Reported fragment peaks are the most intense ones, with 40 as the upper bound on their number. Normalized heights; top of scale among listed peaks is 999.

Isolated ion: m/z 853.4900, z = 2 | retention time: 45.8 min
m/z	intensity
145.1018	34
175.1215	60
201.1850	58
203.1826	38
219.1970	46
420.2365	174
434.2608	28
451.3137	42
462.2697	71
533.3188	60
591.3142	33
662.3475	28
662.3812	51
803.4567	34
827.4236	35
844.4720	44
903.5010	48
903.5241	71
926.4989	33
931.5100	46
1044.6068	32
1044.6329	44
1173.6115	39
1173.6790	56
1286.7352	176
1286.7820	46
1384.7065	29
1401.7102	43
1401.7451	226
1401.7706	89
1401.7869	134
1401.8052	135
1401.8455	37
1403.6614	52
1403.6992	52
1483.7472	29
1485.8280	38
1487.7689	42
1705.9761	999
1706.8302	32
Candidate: [+304.2054]-DLELQVLESVTR [confident]
Molecular formula: C67[13C]7H128N19[15N]O25 | Precursor mass error: +5.3 ppm | Backbone bonds with an ion: 8 of 11 | Protein: SUN domain-containing protein (SUN1, A0ABI7WBF6) | Location: 725-736 | Taxon: Felis catus | Observed mass: 1704.965 Da | Order taken from the database: V6-L7, S9-T11
Marked peaks: 175.1215 -> y1 | 420.2365 -> b1 | 462.2697 -> y4 | 533.3188 -> b2 | 591.3142 -> y5 | 803.4567 -> y7 | 844.4720 -> precursor-H2O++ | 903.5010 -> b5 | 931.5100 -> y8 | 1044.6068 -> y9 | 1286.7352 -> y11

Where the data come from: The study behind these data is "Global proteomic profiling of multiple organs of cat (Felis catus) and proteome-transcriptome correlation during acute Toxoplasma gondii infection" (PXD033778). The sample analysed here came from Felis catus. The sample: time: 7 days post-infection. Proteins were proteolysed with trypsin. The peptides were measured on TripleTOF 5600.